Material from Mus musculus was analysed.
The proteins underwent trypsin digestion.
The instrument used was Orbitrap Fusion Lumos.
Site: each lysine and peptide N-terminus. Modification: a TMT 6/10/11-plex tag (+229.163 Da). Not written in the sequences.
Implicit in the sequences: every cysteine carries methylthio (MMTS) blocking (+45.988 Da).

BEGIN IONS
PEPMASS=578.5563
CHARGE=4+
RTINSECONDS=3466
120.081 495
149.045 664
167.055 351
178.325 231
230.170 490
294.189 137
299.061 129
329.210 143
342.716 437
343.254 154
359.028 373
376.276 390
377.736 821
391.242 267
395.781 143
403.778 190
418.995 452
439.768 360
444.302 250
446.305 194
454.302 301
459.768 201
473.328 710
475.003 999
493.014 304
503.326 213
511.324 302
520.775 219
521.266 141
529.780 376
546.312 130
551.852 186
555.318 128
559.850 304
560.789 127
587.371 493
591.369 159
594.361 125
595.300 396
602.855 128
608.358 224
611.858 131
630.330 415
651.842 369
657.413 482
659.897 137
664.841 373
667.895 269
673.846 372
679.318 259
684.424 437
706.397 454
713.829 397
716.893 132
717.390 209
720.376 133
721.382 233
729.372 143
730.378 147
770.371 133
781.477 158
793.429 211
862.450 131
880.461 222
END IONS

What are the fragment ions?
ion	m/z
y1 +K	376.28
y2 +P	473.33
y4 +PS	657.41
y4++	329.21
y5++ +P	377.74
b7++	679.32
b4-H3PO4++	459.77
b7-H3PO4++	630.33
b8-H3PO4++	673.85
b8-H2O++	713.83
b9-H2O++	770.37
whole tag	230.17

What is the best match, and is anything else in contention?
1. KLS(ph)CPEDSLPPSPK - 99%

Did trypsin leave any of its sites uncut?
After K1; 1 in total.

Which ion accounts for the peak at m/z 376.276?
Ion: y1. m/z: 376.276. Corresponds to the last residue (K), charge 1+.

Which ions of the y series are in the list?
y1, y2, y4 and y5.